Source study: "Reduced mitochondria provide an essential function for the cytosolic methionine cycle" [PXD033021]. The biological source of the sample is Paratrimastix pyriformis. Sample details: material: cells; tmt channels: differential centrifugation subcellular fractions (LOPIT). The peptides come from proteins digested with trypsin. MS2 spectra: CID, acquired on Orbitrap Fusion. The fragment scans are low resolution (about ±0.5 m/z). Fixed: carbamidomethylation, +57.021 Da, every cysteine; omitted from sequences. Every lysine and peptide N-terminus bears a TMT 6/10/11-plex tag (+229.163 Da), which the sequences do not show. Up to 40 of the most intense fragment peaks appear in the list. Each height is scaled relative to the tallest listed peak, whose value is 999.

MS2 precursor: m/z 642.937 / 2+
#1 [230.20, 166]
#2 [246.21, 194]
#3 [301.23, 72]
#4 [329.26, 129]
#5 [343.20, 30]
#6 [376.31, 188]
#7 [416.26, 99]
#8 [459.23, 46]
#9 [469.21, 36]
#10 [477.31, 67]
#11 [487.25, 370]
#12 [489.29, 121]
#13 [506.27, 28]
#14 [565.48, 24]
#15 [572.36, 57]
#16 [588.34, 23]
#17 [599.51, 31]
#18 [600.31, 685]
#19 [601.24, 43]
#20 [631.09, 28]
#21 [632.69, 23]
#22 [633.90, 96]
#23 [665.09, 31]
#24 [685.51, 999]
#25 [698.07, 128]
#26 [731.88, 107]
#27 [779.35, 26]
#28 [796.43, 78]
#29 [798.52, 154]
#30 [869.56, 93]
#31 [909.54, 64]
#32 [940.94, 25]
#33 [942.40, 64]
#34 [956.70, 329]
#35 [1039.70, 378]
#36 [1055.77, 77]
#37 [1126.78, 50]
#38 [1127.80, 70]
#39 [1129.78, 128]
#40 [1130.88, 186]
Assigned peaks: y1 376.31 | y2 489.29 | y3 588.34 | y4 685.51 | y4++ 343.20 | y5 798.52 | y6 869.56 | y7 956.70 | b1 329.26 | b2 416.26 | b3 487.25 | b4 600.31 | b6 796.43 | b7 909.54 | b3-H2O 469.21 | a1 301.23 | a3 459.23 | a4 572.36 | prec-H2O++ 633.90 | b4 isotope 601.24
Leading candidate: VSALPVLK
Match confidence: 99%
PTMs: only the fixed ones; Calculated monoisotopic mass: 1283.8583 Da; Bond coverage: 7 of 7; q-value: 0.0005; Protein match: 18S rRNA biogenesis protein (PAPYR_6717, A0ABQ8UEM5)